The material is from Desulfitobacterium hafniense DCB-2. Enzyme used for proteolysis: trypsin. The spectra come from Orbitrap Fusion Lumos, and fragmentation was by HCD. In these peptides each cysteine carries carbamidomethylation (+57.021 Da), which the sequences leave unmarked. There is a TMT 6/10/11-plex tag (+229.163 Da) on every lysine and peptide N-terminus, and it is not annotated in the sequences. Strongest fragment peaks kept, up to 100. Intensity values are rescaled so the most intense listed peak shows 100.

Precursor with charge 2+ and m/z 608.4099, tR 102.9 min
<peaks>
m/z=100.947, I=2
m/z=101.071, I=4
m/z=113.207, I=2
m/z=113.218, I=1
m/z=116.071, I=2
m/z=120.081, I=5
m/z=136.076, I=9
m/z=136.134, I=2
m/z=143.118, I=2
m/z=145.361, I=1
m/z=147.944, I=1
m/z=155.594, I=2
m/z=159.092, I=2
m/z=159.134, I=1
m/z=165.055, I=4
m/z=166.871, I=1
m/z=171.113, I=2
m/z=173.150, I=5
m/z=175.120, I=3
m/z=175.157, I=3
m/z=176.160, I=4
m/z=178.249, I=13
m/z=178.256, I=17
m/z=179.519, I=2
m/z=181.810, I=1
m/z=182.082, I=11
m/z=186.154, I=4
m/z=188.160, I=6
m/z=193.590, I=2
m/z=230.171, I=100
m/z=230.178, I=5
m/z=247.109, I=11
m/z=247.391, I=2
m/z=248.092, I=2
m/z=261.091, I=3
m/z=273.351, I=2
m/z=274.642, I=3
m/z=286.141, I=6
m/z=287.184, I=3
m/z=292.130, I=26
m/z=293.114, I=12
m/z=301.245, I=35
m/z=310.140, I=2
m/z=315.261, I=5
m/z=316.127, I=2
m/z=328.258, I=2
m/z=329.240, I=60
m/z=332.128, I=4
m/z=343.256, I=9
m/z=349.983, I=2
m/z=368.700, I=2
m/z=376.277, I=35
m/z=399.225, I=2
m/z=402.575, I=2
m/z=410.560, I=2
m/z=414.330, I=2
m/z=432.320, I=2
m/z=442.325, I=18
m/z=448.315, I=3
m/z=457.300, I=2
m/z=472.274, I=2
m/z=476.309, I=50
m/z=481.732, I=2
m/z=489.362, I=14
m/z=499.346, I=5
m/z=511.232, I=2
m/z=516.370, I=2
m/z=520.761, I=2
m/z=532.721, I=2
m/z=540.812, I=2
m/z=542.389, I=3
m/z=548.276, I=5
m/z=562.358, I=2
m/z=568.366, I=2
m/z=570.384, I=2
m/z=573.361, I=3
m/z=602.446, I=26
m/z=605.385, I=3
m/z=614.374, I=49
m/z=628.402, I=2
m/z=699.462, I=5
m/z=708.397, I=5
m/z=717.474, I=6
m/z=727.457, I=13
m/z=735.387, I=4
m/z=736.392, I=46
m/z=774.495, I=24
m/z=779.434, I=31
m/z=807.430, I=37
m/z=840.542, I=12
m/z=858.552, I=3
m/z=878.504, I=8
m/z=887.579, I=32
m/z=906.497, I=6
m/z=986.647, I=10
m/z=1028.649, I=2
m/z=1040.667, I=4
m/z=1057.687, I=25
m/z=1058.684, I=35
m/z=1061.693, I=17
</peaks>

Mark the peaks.
376.277 → y1
489.362 → y2
602.446 → y3
717.474 → y4
774.495 → y5
887.579 → y6
329.240 → b1
442.325 → b2
499.346 → b3
614.374 → b4
727.457 → b5
840.542 → b6
699.462 → y4-18
301.245 → a1
414.330 → a2
286.141 → int LGD
399.225 → int LGDL
230.171 → whole tag

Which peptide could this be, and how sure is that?
VLGDLLK
ID confidence: secure, 99%

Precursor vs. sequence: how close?
The deviation from the calculated m/z of 608.4075 is +4.0 ppm.

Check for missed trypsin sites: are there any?
No missed cleavages.